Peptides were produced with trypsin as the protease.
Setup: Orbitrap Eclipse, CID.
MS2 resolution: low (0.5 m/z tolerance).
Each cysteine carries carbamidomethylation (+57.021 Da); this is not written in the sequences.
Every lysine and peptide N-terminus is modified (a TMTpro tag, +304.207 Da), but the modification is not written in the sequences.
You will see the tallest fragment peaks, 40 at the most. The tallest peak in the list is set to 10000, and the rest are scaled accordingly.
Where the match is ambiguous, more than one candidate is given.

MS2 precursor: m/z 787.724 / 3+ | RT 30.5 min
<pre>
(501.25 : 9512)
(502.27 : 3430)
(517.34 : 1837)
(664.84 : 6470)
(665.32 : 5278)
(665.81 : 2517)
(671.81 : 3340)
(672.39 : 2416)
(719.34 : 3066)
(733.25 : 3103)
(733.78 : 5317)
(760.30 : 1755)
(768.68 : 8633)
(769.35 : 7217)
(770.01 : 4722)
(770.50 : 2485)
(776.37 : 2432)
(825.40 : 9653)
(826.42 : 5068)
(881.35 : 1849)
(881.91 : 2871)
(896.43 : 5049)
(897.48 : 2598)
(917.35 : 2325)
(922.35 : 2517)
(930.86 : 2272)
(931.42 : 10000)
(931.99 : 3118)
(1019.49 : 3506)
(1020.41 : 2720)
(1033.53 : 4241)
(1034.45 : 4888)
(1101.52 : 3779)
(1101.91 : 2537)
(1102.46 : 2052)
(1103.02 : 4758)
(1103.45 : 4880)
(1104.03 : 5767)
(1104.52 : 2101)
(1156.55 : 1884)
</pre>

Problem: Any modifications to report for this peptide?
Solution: No reportable modification.

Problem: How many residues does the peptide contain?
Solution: It contains 20 residues.

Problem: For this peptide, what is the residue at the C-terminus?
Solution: R (arginine).

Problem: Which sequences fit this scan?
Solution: SQAQGNEHGDHAGPAVPQTR
Conf.: 99%

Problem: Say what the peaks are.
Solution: 501.25 = y4+, 502.27 = y4+ isotope, 517.34 = y10++, 664.84 = b10++, 671.81 = y13++, 719.34 = b4+, 733.78 = b11++, 760.30 = b12-NH3++ or b12-H2O++, 769.35 = b12++, 776.37 = b5+, 825.40 = y8+, 826.42 = y8+ isotope, 881.91 = b15++, 896.43 = y9+, 897.48 = y9+ isotope, 931.42 = b16++, 1019.49 = b7+, 1020.41 = b7+ isotope, 1033.53 = y10+, 1156.55 = b8+

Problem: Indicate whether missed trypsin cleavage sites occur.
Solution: None were missed.